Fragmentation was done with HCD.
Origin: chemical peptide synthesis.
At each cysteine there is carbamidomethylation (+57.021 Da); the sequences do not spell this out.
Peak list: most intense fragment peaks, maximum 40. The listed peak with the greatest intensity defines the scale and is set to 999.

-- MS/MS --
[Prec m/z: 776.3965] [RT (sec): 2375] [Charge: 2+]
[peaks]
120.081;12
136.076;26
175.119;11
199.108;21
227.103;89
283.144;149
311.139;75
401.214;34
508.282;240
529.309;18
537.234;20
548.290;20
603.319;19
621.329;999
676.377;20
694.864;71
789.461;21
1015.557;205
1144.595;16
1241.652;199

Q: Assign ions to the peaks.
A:
175.119,y1
401.214,y3
529.309,y4
676.377,y5
789.461,y6
1015.557,y8
508.282,y8²⁺
1144.595,y9
1241.652,y10
621.329,y10²⁺
694.864,y11²⁺
311.139,b2
537.234,b4
283.144,a2
199.108,int PE-CO
227.103,int PE
120.081,immonium F
136.076,immonium Y

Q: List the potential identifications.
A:
  YFPEPELFKPER	99%

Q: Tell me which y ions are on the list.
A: y1, y3, y4, y5, y6, y8, y9, y10 and y11.

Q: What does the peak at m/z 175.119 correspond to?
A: The ion at m/z 175.119 is y1, corresponding to the last residue (R), charge 1+.